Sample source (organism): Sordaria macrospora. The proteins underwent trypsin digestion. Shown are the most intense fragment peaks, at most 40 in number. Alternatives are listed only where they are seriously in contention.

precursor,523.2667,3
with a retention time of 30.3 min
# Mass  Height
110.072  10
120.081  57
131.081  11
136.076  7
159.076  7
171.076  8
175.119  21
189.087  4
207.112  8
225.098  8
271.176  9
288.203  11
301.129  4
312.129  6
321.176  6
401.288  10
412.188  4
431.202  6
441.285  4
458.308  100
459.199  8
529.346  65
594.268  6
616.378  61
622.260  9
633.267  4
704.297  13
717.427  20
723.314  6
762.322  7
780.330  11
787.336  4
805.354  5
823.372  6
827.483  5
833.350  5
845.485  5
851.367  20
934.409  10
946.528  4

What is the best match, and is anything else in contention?
1. FSSHYTGATSAGLIR: 99%

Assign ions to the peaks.
175.119: y1, 288.203: y2, 401.288: y3, 458.308: y4, 529.346: y5, 616.378: y6, 717.427: y7, 845.485: y9, 946.528: y10, 459.199: b4, 622.260: b5, 723.314: b6, 780.330: b7, 851.367: b8, 271.176: y2-NH3, 441.285: y4-NH3, 762.322: b7-H2O, 833.350: b8-H2O, 934.409: b9-H2O, 207.112: a2, 431.202: a4, 594.268: a5, 823.372: a8, 131.081: internal TG-CO, 159.076: internal TG, 171.076: internal TS-H2O, 189.087: internal TS, 225.098: internal SH, 301.129: internal HY, 312.129: internal SSH, 110.072: imm H, 120.081: imm F, 136.076: imm Y

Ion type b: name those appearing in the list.
b4, b5, b6, b7 and b8.

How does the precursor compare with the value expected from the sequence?
Theory gives m/z 523.2670; the error is then -0.5 ppm.

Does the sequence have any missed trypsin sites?
There are none.

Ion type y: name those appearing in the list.
y1, y2, y3, y4, y5, y6, y7, y9 and y10.